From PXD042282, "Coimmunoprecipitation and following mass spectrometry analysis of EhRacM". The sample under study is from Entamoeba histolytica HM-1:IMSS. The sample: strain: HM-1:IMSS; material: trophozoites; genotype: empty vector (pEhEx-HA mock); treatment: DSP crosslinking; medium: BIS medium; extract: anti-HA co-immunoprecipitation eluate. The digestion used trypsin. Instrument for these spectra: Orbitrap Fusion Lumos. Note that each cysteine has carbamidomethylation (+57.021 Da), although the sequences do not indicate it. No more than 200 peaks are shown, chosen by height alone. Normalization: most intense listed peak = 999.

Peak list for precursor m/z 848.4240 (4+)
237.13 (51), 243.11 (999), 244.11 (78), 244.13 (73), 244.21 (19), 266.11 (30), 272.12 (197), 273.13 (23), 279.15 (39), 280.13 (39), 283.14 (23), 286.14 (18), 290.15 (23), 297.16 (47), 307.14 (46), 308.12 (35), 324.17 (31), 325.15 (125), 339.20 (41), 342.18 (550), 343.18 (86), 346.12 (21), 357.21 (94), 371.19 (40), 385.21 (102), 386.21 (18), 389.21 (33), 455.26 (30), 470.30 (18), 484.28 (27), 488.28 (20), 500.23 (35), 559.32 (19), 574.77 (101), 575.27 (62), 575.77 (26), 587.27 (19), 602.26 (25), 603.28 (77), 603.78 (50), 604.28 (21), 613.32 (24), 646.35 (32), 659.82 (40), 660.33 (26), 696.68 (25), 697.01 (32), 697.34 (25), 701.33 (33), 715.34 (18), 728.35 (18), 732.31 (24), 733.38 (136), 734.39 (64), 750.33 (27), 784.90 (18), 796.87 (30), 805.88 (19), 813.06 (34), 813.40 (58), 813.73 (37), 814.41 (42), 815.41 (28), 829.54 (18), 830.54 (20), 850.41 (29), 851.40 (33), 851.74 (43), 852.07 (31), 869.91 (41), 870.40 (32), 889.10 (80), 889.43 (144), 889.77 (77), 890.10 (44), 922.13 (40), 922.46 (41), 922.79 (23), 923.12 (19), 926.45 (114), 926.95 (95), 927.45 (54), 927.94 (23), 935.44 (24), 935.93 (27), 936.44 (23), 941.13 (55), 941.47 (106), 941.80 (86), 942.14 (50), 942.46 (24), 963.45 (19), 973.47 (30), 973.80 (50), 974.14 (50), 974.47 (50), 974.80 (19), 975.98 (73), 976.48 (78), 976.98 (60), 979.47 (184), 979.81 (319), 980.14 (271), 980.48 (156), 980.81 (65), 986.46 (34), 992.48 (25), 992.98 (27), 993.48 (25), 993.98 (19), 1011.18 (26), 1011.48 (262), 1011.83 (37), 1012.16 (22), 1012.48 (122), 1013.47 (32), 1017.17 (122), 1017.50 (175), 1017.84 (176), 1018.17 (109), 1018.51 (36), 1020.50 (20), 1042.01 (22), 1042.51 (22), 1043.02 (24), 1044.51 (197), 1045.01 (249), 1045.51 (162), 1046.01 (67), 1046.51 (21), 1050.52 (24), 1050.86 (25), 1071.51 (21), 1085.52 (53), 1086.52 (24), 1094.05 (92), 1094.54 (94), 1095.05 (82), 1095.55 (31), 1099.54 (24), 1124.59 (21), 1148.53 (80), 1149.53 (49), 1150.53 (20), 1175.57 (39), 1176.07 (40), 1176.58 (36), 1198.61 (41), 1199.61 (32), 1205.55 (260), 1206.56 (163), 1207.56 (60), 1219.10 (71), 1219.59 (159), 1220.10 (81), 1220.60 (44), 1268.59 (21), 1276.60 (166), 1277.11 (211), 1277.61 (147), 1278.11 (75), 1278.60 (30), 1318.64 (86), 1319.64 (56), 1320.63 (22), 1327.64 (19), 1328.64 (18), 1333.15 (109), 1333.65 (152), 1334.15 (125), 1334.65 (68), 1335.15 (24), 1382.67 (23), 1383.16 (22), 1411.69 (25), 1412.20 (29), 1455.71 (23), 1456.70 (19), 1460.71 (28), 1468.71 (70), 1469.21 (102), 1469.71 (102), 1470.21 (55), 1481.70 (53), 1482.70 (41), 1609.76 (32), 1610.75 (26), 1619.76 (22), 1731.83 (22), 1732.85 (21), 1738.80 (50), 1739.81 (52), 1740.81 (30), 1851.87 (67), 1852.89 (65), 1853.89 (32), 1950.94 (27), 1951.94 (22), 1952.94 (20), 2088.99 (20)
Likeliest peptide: NQVIN[Deamidated]GVIDSYVHVIEQYIGHYDSSAVVDR
Confidence: 0.80
Other contenders: NQVINGVIDSYVHVIEQYIGHYDSSAVVDR selected as M+1 (confidence 0.15)
Deamidation and a 13C precursor both add about 1 Da.
Protein: Alcohol dehydrogenase, putative (EHI_125950, C4LVY0) | Species: Entamoeba histolytica
Peak identities for the leading candidate:
| m/z | ion |
|---|---|
| 237.13 | internal-VH |
| 243.11 | b2 |
| 244.11 | b2 iso1 |
| 272.12 | internal-N[Deamidated]GV |
| 273.13 | internal-N[Deamidated]GV iso1 |
| 286.14 | internal-IN[Deamidated]G |
| 290.15 | y2 |
| 324.17 | b3-H2O |
| 325.15 | b3-NH3 |
| 342.18 | b3 |
| 343.18 | b3 iso1 |
| 357.21 | internal-SAVV |
| 371.19 | internal-IEQ |
| 385.21 | internal-VIN[Deamidated]G |
| 386.21 | internal-VIN[Deamidated]G iso1 |
| 389.21 | y3 |
| 455.26 | b4 |
| 488.28 | y4 |
| 559.32 | y5 |
| 574.77 | y10^2+ |
| 575.27 | y10^2+ iso1 |
| 575.77 | y10^2+ iso2 |
| 603.28 | y11^2+ |
| 603.78 | y11^2+ iso1 |
| 604.28 | y11^2+ iso2 |
| 646.35 | y6 |
| 659.82 | y12^2+ |
| 660.33 | y12^2+ iso1 |
| 696.68 | y18^3+ |
| 697.01 | y18^3+ iso1 |
| 697.34 | y18^3+ iso2 |
| 733.38 | y7 |
| 734.39 | y7 iso1 |
| 796.87 | y14-NH3^2+ |
| 813.06 | y21^3+ |
| 813.40 | y21^3+ iso1 |
| 813.73 | y21^3+ iso2 |
| 851.40 | y22^3+ |
| 851.74 | y22^3+ iso1 |
| 852.07 | y22^3+ iso2 |
| 869.91 | y15^2+ |
| 870.40 | y15^2+ iso1 |
| 889.10 | y23^3+ |
| 889.43 | y23^3+ iso1 |
| 889.77 | y23^3+ iso2 |
| 890.10 | y23^3+ iso3 |
| 922.13 | y24^3+ |
| 922.46 | y24^3+ iso1 |
| 922.79 | y24^3+ iso2 |
| 923.12 | y24^3+ iso3 |
| 926.45 | y16^2+ |
| 926.95 | y16^2+ iso1 |
| 927.45 | y16^2+ iso2 |
| 927.94 | y16^2+ iso3 |
| 941.13 | y25^3+ |
| 941.47 | y25^3+ iso1 |
| 941.80 | y25^3+ iso2 |
| 942.14 | y25^3+ iso3 |
| 975.98 | y17^2+ |
| 976.48 | y17^2+ iso1 |
| 976.98 | y17^2+ iso2 |
| 979.47 | y26^3+ |
| 979.81 | y26^3+ iso1 |
| 980.14 | y26^3+ iso2 |
| 980.48 | y26^3+ iso3 |
| 1011.48 | y9 |
| 1012.48 | y9 iso1 |
| 1013.47 | y9 iso2 |
| 1017.17 | y27^3+ |
| 1017.50 | y27^3+ iso1 |
| 1017.84 | y27^3+ iso2 |
| 1018.17 | y27^3+ iso3 |
| 1044.51 | y18^2+ |
| 1045.01 | y18^2+ iso1 |
| 1045.51 | y18^2+ iso2 |
| 1046.01 | y18^2+ iso3 |
| 1085.52 | y19-NH3^2+ |
| 1094.05 | y19^2+ |
| 1094.54 | y19^2+ iso1 |
| 1095.05 | y19^2+ iso2 |
| 1095.55 | y19^2+ iso3 |
| 1148.53 | y10 |
| 1149.53 | y10 iso1 |
| 1150.53 | y10 iso2 |
| 1175.57 | y20^2+ |
| 1176.07 | y20^2+ iso1 |
| 1176.58 | y20^2+ iso2 |
| 1205.55 | y11 |
| 1206.56 | y11 iso1 |
| 1207.56 | y11 iso2 |
| 1219.10 | y21^2+ |
| 1219.59 | y21^2+ iso1 |
| 1220.10 | y21^2+ iso2 |
| 1220.60 | y21^2+ iso3 |
| 1276.60 | y22^2+ |
| 1277.11 | y22^2+ iso1 |
| 1277.61 | y22^2+ iso2 |
| 1278.11 | y22^2+ iso3 |
| 1318.64 | y12 |
| 1319.64 | y12 iso1 |
| 1333.15 | y23^2+ |
| 1333.65 | y23^2+ iso1 |
| 1334.15 | y23^2+ iso2 |
| 1334.65 | y23^2+ iso3 |
| 1382.67 | y24^2+ |
| 1383.16 | y24^2+ iso1 |
| 1468.71 | y26^2+ |
| 1469.21 | y26^2+ iso1 |
| 1469.71 | y26^2+ iso2 |
| 1470.21 | y26^2+ iso3 |
| 1481.70 | y13 |
| 1482.70 | y13 iso1 |
| 1609.76 | y14 |
| 1610.75 | y14 iso1 |
| 1738.80 | y15 |
| 1739.81 | y15 iso1 |
| 1740.81 | y15 iso2 |
| 1851.87 | y16 |
| 1852.89 | y16 iso1 |
| 1853.89 | y16 iso2 |
| 1950.94 | y17 |
| 1951.94 | y17 iso1 |
| 1952.94 | y17 iso2 |